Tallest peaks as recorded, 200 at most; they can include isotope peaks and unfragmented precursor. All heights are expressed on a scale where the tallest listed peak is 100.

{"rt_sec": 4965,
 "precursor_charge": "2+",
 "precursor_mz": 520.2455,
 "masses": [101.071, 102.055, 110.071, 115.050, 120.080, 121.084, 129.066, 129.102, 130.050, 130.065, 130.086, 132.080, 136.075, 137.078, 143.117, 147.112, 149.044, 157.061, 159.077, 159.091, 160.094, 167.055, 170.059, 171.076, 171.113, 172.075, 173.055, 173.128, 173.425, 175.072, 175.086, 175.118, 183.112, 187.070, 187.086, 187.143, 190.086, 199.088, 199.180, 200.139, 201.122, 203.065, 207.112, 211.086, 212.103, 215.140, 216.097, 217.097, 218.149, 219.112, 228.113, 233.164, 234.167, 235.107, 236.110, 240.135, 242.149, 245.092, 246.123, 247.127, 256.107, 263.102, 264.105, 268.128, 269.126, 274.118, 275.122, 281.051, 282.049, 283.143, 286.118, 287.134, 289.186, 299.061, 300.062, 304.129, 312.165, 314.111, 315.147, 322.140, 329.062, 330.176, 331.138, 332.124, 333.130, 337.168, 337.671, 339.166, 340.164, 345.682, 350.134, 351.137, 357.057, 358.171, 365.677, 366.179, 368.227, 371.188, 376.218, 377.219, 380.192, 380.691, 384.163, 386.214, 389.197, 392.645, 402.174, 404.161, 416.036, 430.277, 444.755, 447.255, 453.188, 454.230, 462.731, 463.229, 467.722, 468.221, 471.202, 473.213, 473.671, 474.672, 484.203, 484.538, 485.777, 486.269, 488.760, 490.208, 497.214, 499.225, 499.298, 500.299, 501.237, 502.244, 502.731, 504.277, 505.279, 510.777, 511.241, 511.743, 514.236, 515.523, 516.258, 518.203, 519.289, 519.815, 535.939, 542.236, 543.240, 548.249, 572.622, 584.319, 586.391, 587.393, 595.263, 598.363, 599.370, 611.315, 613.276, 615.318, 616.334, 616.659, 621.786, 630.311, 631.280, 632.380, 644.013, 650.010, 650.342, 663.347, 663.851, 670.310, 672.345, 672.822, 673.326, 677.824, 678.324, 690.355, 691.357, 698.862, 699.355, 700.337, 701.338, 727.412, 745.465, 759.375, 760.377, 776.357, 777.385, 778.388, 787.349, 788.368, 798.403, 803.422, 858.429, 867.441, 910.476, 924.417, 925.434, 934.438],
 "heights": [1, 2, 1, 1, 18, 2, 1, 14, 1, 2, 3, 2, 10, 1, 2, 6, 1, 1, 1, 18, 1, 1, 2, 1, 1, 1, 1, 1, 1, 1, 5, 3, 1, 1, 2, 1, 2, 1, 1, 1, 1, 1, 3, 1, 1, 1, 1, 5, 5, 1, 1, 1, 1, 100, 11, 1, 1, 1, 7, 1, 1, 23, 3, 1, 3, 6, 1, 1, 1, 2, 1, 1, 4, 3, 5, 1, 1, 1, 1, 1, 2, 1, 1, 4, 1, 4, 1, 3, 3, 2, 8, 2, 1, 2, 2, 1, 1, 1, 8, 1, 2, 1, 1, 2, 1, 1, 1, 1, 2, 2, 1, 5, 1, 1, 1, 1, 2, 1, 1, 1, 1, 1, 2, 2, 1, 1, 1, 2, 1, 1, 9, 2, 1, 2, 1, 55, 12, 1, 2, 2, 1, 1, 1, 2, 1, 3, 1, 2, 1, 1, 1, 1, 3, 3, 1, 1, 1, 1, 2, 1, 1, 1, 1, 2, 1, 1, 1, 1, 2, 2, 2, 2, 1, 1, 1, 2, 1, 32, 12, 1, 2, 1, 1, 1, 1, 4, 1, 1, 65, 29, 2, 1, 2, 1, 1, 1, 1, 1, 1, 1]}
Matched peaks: [(147.11, "y1"), (218.15, "y2"), (289.19, "y3"), (376.22, "y4"), (447.26, "y5"), (504.28, "y6"), (690.36, "y7"), (345.68, "y7^2"), (777.39, "y8"), (389.20, "y8^2"), (462.73, "y9^2"), (263.10, "b2"), (350.13, "b3"), (129.10, "y1-H2O"), (130.09, "y1-NH3"), (200.14, "y2-H2O"), (201.12, "y2-NH3"), (486.27, "y6-H2O"), (672.35, "y7-H2O"), (673.33, "y7-NH3"), (337.17, "y7-NH3^2"), (759.38, "y8-H2O"), (380.19, "y8-H2O^2"), (245.09, "b2-H2O"), (332.12, "b3-H2O"), (518.20, "b4-H2O"), (235.11, "a2"), (322.14, "a3"), (511.24, "prec-H2O^2"), (101.07, "int. GA-CO"), (129.07, "int. GA"), (159.08, "int. AS"), (216.10, "int. GAS"), (246.12, "int. SW-CO"), (256.11, "int. SW-H2O"), (274.12, "int. SW"), (287.13, "int. GASA"), (331.14, "int. SWG"), (402.17, "int. SWGA"), (120.08, "immonium F"), (159.09, "immonium W"), (121.08, "immonium F iso1"), (160.09, "immonium W iso1"), (236.11, "a2 iso1"), (247.13, "int. SW-CO iso1"), (264.11, "b2 iso1"), (275.12, "int. SW iso1"), (333.13, "b3-H2O iso1"), (337.67, "y7-NH3^2 iso1"), (351.14, "b3 iso1"), (377.22, "y4 iso1"), (380.69, "y8-H2O^2 iso1"), (505.28, "y6 iso1"), (511.74, "prec-H2O^2 iso1"), (691.36, "y7 iso1"), (760.38, "y8-H2O iso1"), (778.39, "y8 iso1")]
Call: DFSWGASAAK
Confidence in the match: 99%
Also possible: none in contention
Modifications: none; Monoisotopic mass: 1038.4771 Da; Precursor error: -0.6 ppm; Intensity explained: 70%; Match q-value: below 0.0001; Organism: Enterocloster citroniae; Order taken from the database: none

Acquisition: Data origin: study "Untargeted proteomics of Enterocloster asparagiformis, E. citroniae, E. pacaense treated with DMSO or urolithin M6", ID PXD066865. Experimental condition: material: cell lysate; treatment: vehicle (DMSO); time: 4 h. Protease: trypsin. Instrument = Orbitrap Fusion.